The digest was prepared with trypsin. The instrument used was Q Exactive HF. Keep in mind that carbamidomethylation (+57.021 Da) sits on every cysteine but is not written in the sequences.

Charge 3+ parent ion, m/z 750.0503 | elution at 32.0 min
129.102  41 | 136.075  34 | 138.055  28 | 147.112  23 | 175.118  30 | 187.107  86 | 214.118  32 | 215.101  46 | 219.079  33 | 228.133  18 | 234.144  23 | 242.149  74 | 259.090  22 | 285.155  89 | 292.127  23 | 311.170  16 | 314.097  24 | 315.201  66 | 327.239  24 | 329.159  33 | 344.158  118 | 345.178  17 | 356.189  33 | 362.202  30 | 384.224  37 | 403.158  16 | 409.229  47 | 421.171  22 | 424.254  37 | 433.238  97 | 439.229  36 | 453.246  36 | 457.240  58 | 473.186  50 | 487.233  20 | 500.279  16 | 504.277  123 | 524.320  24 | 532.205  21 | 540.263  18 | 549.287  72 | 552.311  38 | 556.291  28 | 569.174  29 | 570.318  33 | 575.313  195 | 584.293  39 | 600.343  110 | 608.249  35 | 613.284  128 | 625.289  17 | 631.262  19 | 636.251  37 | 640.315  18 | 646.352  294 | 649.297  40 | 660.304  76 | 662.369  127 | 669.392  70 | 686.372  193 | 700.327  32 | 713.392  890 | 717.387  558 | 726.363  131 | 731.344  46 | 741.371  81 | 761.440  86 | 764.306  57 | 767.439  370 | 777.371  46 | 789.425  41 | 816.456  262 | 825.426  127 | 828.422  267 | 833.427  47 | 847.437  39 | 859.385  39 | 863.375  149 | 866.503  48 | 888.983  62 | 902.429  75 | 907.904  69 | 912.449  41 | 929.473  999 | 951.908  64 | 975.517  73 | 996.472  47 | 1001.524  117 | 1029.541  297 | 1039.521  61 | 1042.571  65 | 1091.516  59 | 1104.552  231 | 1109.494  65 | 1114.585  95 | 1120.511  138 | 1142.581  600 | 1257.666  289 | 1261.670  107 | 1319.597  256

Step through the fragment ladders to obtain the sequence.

The neutral mass calculated from the precursor m/z 750.0503 and charge 3+ is 2247.129 Da.

y series (read from the C-terminus; start 19.018, water plus a proton):
y1 147.112: +128.094 = K
y2 234.144: +87.032 = S
y3 362.202: +128.058 = Q
y4 433.238: +71.036 = A
y5 504.277: +71.039 = A
y6 575.313: +71.036 = A
y7 646.352: +71.039 = A
y8 717.387: +71.035 = A
y9 816.456: +99.069 = V
y? 1257.666: +441.210 = a gap, left open
Whole peptide (MH+) minus the last y ion: 990.47 = a gap, left open

b series from the N-terminal end, starting value H+ (1.007):
b2 215.101: +214.094 = a gap that could be D + V
b4 473.186: +258.085 = tentatively E + E
b5 636.251: +163.065 = Y
b6 764.306: +128.055 = Q
b7 863.375: +99.069 = V
b9 1120.511: +257.136 = a gap that could be A + W, or E + K, or R + T
b11 1319.597: +199.086 = a gap that could be A + Q

From b 863.375, y 1257.666 and the neutral mass: 128.10 = K
From b 1120.511, y 1257.666 and the neutral mass: 129.03 = E
From b 1319.597, y 816.456 and the neutral mass: 113.09 = L/I

Reading, N- to C-terminus: <214.094><258.085>YQVKE<199.086>LVAAAAAQSK (unresolved stretches are given as masses). Mass does not tell L from I, so L stands for either.

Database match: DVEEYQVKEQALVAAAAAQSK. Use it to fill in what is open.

Gap 214.094 -> DV (214.095)
Gap 258.085 -> EE (258.085)
Gap 199.086 -> QA (199.096)
Calculated mass 2247.138 Da; observed 2247.129 Da.

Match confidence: confident
Fragment assignments:
717.387,y8
646.352,y7
1257.666,y13
828.422,b15-18^2
816.456,y9
1319.597,b11
575.313,y6
863.375,b7
1120.511,b9
504.277,y5
433.238,y4
285.155,int. AAAA
187.107,a2
660.304,b11^2
242.149,int. VAA
457.240,int. KEQA
764.306,b6
473.186,b4
215.101,b2
129.102,y1-18
636.251,b5
136.075,immonium Y
214.118,int. AAA
362.202,y3
234.144,y2
147.112,y1
421.171,int. EYQ
487.233,b8-18^2
345.178,y3-17
403.158,int. EYQ-18